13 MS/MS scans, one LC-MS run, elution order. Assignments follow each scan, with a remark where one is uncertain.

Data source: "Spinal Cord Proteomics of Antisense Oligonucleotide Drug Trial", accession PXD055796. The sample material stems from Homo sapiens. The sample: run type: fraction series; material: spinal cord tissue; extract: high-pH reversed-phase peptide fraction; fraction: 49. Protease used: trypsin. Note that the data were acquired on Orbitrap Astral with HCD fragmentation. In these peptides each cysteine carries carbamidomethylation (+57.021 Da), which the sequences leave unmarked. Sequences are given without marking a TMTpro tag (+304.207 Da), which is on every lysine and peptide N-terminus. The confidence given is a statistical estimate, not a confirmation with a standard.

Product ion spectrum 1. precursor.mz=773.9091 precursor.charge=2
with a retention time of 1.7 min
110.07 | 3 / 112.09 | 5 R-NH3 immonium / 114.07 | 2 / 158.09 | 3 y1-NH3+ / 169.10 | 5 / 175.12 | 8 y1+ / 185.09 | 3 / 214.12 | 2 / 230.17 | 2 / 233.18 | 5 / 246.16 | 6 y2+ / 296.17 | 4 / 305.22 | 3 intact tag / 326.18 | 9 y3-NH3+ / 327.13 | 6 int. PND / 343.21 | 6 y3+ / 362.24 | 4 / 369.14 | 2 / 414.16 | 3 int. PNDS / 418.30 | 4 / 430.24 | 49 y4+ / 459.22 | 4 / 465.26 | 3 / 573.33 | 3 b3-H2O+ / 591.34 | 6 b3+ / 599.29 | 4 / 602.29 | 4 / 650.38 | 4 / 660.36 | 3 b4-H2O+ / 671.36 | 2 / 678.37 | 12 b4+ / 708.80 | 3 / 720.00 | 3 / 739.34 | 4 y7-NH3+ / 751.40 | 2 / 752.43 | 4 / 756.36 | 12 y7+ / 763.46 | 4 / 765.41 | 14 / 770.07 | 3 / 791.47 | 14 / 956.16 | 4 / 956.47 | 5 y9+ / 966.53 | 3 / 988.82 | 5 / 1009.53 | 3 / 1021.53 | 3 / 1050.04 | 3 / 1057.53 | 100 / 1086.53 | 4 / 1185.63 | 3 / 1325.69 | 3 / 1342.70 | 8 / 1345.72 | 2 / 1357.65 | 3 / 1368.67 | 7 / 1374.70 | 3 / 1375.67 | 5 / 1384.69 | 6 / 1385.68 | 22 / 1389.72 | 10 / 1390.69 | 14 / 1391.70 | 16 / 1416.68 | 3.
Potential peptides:
1. GTQSIPNDSPAR, secure, 99%
Modified residues: only the fixed ones; Formula: C58[13C]7H108N18[15N]2O23; Calculated mass: 1545.8072 Da; Explained intensity: 30%; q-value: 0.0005

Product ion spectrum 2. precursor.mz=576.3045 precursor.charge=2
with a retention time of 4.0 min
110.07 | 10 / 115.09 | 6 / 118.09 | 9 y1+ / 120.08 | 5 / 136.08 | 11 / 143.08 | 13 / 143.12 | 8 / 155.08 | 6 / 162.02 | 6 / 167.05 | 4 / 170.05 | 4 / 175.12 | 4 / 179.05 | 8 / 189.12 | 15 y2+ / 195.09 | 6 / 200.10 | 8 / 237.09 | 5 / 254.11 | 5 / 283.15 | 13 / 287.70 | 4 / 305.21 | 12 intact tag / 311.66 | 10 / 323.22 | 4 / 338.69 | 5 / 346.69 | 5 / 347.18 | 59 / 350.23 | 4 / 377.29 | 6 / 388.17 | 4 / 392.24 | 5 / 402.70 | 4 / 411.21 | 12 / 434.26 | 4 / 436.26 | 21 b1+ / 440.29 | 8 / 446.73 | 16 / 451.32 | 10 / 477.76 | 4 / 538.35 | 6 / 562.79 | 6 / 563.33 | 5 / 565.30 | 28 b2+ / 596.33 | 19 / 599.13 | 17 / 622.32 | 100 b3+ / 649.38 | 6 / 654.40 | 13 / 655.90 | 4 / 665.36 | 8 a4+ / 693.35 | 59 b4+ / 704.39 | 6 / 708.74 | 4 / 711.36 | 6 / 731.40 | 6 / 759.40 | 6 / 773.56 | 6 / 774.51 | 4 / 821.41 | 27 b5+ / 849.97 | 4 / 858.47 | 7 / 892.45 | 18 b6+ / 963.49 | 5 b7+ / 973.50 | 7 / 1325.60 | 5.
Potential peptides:
1. MEGAQAAAV, secure, 99%
Modified residues: only the fixed ones; Formula: C42[13C]7H83N11[15N]2O16S; Calculated mass: 1150.5977 Da; Explained intensity: 42%; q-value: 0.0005

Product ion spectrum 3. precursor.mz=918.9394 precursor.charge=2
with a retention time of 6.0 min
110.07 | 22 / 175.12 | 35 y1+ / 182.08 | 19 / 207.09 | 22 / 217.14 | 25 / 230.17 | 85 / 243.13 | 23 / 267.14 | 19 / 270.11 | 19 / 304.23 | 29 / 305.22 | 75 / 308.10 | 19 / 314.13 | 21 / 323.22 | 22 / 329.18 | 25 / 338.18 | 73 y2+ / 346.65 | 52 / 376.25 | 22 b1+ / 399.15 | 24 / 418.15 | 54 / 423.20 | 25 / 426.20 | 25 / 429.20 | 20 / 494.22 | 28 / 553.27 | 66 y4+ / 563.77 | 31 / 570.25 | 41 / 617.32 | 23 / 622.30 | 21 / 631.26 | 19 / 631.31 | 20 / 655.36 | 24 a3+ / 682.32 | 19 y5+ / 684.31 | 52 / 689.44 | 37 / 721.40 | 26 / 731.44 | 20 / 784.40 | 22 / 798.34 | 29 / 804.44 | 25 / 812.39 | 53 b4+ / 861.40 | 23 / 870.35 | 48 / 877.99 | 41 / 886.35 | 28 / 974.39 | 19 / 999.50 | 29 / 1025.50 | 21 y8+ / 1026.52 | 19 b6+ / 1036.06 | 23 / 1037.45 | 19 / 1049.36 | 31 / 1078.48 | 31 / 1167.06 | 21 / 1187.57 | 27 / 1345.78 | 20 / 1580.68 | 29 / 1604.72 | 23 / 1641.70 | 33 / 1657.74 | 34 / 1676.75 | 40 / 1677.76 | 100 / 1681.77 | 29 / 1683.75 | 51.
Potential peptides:
1. AFCETLEETNYR, secure, 99%
Modified residues: only the fixed ones; Formula: C73[13C]7H122N18[15N]2O27S; Calculated mass: 1835.8685 Da; Explained intensity: 16%; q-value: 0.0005

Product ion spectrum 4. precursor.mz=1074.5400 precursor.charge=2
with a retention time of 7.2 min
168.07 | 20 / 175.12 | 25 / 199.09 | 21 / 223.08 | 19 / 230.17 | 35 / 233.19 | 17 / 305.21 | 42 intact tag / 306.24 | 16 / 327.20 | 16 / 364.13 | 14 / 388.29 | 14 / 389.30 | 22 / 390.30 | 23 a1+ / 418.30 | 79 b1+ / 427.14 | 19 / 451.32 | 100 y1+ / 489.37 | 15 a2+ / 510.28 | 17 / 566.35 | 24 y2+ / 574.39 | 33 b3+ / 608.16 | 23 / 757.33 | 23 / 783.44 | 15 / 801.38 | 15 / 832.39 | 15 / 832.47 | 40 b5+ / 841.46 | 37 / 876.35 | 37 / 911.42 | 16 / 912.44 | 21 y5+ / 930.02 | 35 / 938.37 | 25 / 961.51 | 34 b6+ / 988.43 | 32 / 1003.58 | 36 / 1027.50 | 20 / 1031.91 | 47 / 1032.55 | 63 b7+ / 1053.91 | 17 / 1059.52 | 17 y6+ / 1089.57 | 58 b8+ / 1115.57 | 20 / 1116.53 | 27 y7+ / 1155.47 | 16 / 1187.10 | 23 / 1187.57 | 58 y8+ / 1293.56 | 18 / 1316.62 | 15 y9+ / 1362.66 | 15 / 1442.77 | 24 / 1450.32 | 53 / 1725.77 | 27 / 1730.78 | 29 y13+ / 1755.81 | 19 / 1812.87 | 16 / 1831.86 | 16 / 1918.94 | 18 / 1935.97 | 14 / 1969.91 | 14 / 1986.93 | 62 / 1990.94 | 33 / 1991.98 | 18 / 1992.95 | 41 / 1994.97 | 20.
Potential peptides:
1. LVGEEEAGFGECDK, secure, 99%
Modified residues: only the fixed ones; Formula: C80[13C]14H148N18[15N]4O32S; Calculated mass: 2147.0702 Da; Explained intensity: 38%; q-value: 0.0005

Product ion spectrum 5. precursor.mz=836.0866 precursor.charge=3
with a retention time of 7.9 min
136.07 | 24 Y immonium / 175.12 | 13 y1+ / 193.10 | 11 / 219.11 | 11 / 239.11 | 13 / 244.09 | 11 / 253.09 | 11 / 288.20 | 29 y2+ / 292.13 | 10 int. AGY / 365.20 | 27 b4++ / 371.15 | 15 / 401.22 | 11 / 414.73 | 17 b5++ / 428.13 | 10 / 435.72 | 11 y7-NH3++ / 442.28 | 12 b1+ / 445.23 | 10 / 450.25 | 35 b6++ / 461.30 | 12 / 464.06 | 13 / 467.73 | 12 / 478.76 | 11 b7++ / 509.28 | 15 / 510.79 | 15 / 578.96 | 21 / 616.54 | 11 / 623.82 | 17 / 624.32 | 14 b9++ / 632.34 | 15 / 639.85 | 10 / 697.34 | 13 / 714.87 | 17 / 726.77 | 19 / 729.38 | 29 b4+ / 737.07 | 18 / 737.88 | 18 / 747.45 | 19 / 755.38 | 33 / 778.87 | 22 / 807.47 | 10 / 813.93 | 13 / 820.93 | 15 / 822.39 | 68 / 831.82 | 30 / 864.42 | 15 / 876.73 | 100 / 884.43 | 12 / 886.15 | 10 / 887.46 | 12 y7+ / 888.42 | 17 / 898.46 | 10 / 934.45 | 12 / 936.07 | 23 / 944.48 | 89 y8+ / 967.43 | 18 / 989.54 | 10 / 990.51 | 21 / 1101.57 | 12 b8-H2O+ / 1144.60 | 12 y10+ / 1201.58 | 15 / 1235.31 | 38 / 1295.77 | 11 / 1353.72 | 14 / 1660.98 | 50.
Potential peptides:
1. HSAEVAGYQDSIGQLENDLR, secure, 99%
Modified residues: only the fixed ones; Formula: C100[13C]7H169N29[15N]2O38; Calculated mass: 2505.2420 Da; Explained intensity: 28%; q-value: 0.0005

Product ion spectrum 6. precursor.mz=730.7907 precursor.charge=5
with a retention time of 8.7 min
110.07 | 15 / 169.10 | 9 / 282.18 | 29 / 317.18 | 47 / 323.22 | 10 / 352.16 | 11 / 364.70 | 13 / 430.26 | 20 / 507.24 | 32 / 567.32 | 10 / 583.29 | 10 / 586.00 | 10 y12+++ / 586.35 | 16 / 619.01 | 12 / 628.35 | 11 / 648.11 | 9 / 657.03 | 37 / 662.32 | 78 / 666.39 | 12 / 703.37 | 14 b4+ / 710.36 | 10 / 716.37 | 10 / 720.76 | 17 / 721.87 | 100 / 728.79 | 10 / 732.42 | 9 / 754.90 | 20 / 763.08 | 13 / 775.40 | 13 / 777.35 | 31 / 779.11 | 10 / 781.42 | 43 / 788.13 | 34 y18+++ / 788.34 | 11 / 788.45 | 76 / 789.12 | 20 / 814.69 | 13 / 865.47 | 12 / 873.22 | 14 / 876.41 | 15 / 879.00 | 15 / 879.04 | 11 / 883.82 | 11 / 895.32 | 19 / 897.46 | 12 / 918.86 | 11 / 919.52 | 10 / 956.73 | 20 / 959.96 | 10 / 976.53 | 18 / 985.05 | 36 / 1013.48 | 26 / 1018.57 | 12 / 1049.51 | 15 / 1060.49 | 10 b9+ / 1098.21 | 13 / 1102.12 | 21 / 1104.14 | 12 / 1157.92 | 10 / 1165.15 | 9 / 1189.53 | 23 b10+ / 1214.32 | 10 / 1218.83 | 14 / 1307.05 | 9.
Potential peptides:
1. PEDGAGDGGEVPALIPDGEPLREEQRPLK, uncertain, 60%

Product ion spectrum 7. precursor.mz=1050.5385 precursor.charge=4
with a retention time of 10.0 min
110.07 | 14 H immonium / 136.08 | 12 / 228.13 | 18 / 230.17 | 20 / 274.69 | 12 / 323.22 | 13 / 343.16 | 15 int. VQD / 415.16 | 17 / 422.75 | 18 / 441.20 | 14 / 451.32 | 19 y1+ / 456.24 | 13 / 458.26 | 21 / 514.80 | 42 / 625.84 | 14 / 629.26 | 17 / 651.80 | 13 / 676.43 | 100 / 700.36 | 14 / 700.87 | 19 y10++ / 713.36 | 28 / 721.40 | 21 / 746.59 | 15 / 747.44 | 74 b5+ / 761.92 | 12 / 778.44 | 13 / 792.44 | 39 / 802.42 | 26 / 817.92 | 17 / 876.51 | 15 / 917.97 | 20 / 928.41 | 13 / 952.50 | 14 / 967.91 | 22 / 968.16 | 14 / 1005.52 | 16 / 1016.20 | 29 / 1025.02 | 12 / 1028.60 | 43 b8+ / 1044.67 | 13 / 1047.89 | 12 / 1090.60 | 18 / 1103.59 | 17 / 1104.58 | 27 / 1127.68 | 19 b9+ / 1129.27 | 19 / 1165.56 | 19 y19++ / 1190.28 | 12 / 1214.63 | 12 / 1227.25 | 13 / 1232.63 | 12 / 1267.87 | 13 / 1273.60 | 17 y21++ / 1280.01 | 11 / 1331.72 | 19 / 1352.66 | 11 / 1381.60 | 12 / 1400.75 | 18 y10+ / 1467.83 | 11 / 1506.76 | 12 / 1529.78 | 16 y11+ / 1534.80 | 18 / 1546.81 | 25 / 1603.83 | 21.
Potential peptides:
1. LASGNPAIVQDAIVESSEGEAAQQEPEHGEDTIAK, uncertain, 60%

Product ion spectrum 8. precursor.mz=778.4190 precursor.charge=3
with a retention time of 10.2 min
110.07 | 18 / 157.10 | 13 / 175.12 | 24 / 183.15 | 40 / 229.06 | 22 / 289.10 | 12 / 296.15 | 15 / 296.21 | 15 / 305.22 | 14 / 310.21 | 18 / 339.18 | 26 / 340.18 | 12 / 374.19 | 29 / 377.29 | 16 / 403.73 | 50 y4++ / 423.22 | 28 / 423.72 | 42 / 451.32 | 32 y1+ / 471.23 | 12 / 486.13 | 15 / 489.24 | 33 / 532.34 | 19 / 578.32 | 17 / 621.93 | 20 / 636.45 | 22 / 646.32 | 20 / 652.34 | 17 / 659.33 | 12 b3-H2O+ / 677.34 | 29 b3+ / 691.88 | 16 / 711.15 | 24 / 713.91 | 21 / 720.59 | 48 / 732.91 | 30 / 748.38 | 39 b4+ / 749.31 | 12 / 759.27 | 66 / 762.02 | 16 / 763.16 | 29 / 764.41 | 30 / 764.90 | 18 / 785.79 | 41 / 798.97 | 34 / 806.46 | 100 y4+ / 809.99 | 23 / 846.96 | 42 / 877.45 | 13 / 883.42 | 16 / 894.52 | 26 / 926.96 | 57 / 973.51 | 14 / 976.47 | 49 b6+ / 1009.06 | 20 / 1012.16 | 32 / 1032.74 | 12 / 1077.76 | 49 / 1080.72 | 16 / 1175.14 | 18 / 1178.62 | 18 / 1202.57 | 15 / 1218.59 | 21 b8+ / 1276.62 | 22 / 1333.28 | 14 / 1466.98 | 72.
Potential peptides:
1. QEDAPMIEPLVPEEK, probable, 90%
Modified residues: only the fixed ones; Formula: C91[13C]14H171N19[15N]4O33S; Calculated mass: 2332.2481 Da; Explained intensity: 19%; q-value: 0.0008

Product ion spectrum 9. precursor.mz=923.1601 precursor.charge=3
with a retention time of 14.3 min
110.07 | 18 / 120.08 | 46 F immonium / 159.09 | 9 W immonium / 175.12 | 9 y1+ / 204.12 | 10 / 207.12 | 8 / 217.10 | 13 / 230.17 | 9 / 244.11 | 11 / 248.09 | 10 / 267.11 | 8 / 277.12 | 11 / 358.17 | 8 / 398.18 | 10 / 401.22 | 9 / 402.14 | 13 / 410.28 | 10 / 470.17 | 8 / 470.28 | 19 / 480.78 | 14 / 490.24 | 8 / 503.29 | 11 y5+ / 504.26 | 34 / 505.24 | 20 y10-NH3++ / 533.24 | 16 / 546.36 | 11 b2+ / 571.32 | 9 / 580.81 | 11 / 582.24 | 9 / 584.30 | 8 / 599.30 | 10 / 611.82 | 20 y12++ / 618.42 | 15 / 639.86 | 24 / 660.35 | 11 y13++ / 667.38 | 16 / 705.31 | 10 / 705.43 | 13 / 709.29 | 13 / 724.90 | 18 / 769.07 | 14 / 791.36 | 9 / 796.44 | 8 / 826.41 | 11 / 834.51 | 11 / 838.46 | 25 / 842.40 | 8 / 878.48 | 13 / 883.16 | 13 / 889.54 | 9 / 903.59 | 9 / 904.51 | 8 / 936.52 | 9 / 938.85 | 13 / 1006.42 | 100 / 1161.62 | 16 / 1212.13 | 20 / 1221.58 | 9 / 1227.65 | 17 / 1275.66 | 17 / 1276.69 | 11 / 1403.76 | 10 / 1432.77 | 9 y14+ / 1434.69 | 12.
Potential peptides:
1. LQAM[Oxidation]WGQSLLPPVSTSFTTGGLR, probable, 90%
Modified residues: oxidation on M4; Formula: C118[13C]7H200N30[15N]2O36S; Calculated mass: 2766.4699 Da; Explained intensity: 16%; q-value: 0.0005

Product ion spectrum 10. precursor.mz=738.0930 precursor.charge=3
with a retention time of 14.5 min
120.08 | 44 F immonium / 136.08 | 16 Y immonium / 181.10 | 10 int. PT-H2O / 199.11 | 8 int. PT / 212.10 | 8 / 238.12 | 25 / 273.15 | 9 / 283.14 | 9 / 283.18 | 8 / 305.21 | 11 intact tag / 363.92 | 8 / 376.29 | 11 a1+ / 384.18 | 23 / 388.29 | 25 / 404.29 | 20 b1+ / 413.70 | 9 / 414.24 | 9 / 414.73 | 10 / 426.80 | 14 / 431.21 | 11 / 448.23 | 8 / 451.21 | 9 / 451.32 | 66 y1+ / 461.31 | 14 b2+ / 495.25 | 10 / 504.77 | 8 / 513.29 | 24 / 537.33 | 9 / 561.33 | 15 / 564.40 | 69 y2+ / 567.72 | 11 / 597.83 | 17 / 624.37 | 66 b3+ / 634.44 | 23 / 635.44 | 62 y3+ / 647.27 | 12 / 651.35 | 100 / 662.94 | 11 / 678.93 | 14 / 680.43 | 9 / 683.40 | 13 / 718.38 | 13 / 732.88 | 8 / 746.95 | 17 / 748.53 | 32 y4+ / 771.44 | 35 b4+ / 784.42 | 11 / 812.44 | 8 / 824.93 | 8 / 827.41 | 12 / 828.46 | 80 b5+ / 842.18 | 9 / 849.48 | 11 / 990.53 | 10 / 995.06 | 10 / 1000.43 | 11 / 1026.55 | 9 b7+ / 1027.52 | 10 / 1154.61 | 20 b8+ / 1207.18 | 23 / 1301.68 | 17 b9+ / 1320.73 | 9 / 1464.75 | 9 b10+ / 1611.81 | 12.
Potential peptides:
1. VGYFGPTQFYIALK, secure, 99%
Modified residues: only the fixed ones; Formula: C96[13C]14H164N18[15N]4O25; Calculated mass: 2211.2589 Da; Explained intensity: 48%; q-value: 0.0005

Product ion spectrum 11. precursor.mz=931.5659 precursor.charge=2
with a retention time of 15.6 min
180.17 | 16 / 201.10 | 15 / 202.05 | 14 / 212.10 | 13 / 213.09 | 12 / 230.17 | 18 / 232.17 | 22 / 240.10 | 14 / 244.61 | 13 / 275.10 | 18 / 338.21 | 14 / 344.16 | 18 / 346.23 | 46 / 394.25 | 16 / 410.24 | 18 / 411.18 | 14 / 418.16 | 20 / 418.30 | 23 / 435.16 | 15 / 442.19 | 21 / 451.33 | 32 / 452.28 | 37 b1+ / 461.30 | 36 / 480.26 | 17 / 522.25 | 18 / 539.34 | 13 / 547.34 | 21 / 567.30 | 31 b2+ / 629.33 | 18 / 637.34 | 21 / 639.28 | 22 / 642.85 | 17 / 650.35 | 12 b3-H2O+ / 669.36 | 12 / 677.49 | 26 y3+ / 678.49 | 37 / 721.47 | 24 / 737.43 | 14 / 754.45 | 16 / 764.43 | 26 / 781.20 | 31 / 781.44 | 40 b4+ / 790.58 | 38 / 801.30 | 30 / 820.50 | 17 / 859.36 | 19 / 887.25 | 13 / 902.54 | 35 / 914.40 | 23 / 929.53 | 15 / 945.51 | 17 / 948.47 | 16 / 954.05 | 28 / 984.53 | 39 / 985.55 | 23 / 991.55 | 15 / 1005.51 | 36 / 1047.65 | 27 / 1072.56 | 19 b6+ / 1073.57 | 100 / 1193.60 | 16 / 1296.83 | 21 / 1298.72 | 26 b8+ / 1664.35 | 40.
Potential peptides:
1. FDTIYQILLK, secure, 99%
Modified residues: only the fixed ones; Formula: C77[13C]14H146N14[15N]4O22; Calculated mass: 1861.1210 Da; Explained intensity: 13%; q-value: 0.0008

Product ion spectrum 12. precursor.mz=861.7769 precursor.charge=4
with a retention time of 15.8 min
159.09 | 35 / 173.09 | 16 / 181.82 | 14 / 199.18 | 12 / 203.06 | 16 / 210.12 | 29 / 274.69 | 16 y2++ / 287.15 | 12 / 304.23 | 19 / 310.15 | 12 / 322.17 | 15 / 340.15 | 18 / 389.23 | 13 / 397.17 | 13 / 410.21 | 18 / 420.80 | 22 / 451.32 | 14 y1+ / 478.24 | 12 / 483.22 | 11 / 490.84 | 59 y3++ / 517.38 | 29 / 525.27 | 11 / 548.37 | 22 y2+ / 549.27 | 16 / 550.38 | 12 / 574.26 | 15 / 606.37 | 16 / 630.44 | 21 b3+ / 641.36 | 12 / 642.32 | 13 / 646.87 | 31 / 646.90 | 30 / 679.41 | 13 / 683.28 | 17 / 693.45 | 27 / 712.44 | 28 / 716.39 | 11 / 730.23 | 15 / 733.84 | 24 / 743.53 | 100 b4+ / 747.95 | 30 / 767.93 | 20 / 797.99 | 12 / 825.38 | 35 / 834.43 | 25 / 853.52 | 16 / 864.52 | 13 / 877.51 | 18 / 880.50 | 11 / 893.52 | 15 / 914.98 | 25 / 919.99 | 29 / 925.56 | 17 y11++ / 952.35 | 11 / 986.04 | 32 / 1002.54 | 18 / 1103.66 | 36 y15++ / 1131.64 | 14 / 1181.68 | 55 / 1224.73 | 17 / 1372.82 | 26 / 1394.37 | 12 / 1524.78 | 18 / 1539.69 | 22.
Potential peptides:
1. VLLLPPDVSALATQAEIESIVKPK, probable, 90%
Modified residues: only the fixed ones; Formula: C140[13C]21H274N30[15N]6O44; Calculated mass: 3443.0836 Da; Explained intensity: 21%; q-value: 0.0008

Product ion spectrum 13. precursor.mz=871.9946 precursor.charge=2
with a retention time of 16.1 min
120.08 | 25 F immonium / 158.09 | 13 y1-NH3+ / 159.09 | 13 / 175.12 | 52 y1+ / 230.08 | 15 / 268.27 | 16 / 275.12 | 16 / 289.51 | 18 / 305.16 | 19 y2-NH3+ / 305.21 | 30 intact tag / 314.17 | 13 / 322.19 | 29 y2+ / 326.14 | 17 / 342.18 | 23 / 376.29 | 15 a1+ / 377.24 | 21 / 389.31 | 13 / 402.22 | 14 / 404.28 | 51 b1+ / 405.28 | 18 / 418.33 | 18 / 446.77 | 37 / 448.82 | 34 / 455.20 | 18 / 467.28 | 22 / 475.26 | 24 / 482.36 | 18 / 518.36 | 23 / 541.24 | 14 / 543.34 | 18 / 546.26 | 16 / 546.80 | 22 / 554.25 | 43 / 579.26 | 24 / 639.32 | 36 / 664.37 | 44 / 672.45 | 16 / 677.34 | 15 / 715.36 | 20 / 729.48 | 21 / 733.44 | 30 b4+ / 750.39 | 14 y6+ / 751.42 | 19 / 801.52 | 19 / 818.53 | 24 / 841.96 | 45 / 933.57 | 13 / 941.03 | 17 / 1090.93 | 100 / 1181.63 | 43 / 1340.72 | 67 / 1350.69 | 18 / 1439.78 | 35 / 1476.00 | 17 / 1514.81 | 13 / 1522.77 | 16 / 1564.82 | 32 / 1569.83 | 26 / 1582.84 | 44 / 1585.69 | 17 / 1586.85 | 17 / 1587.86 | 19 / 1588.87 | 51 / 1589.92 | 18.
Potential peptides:
1. VLSEIFSPMLFR, probable, 90%
Modified residues: only the fixed ones; Formula: C76[13C]7H132N16[15N]2O20S; Calculated mass: 1741.9762 Da; Explained intensity: 17%; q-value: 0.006